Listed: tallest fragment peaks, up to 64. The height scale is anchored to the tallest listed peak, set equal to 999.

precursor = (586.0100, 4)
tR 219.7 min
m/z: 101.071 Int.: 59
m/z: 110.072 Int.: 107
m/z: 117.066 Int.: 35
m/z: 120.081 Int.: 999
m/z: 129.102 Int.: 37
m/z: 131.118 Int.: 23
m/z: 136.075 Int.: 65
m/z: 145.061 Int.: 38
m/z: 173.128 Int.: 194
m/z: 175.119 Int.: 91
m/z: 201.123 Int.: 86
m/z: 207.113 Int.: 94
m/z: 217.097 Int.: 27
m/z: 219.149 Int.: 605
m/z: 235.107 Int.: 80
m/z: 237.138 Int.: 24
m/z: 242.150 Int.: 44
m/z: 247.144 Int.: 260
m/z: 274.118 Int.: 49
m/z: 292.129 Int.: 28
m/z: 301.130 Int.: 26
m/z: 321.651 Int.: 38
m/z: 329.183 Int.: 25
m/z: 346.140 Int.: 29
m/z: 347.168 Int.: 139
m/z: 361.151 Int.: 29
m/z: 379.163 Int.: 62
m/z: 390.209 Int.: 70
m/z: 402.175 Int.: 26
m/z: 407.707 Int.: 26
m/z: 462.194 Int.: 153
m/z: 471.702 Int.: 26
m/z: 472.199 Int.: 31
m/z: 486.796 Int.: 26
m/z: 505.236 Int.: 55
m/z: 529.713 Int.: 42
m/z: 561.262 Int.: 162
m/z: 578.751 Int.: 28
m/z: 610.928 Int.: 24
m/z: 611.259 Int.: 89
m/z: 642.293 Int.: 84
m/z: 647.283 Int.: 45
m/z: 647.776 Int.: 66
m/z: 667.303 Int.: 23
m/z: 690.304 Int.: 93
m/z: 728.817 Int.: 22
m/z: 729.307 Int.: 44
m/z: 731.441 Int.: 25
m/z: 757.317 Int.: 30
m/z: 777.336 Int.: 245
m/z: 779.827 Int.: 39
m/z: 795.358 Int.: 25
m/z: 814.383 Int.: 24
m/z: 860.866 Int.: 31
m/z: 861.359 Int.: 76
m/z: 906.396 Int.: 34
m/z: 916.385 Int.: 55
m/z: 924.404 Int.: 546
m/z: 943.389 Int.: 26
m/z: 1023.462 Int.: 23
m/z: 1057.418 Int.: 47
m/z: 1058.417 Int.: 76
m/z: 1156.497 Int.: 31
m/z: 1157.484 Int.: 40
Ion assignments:
| m/z | ion |
|---|---|
| 175.12 | y1 |
| 390.21 | y3 |
| 505.24 | y4 |
| 642.29 | y5 |
| 321.65 | y5^2 |
| 757.32 | y6 |
| 943.39 | y8 |
| 472.20 | y8^2 |
| 1058.42 | y9 |
| 529.71 | y9^2 |
| 1157.48 | y10 |
| 647.78 | y11^2 |
| 729.31 | y12^2 |
| 779.83 | y13^2 |
| 861.36 | y14^2 |
| 145.06 | b2 |
| 292.13 | b3 |
| 379.16 | b4 |
| 916.39 | y15-18^2 |
| 274.12 | b3-18 |
| 361.15 | b4-18 |
| 117.07 | a2 |
| 329.18 | SIQ internal |
| 402.18 | TYH internal |
| 101.07 | Q immonium |
| 110.07 | H immonium |
| 120.08 | F immonium |
| 136.08 | Y immonium |
Rank 1: GSFSIQYTYHVDAN[Deamidated]DHDQSR [firm, 98%]
Molecular formula: C100H141N29O37
Theoretical neutral mass: 2340.0043 Da
Precursor error: +2.8 ppm
Bond coverage: 15 of 19
Protein: Semenogelin-1 (SEMG1, P04279)
Protein positions: 61-80
Order not shown by the fragments: G1-S2, I5-Q6, A13-N14, Q18-S19

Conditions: Sample origin: Homo sapiens. Proteins were cut into peptides with trypsin. These are HCD spectra.